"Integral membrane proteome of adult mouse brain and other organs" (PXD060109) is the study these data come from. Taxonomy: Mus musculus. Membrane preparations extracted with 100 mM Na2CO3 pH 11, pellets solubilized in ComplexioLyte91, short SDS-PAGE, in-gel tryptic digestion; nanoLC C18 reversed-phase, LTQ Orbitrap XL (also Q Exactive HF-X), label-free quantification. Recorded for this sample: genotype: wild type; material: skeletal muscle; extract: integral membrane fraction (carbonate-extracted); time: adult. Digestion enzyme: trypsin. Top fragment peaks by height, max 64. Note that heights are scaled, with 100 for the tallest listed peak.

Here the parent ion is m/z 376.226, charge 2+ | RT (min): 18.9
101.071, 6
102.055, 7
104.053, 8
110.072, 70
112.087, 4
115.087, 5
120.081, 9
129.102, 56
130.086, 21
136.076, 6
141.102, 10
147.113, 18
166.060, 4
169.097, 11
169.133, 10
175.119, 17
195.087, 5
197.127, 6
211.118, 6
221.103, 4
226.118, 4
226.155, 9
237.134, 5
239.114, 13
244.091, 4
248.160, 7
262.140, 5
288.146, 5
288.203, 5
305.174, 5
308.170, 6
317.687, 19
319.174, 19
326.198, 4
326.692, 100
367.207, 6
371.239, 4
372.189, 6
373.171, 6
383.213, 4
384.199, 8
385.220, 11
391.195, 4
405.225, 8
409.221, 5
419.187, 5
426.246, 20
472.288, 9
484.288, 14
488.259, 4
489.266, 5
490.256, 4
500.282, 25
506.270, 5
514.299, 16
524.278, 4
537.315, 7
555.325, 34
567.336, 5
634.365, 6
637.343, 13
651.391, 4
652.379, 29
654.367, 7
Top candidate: VPAVHTK
Confidence in the match: 99%
Modifications: none
Formula: C34H58N10O9
Calculated monoisotopic mass: 750.4388 Da
Taxon: Mus musculus
Measured neutral mass: 750.437 Da
Residues whose order the peaks leave open: none
Marked peaks:
ion	m/z
imm(H)	110.072
y1-18	129.102
y1-17	130.086
int PA-28	141.102
y1	147.113
int PA	169.097
a2	169.133
b2	197.127
int HT-28	211.118
int HT-18	221.103
int VH	237.134
int HT	239.114
y2	248.160
int AVH	308.170
y6-18^2+	317.687
y6^2+	326.692
y3-18	367.207
y3	385.220
int PAVH	405.225
int AVHT	409.221
y4	484.288
int PAVHT	506.270
y5-18	537.315
y5	555.325
y6-18	634.365
y6	652.379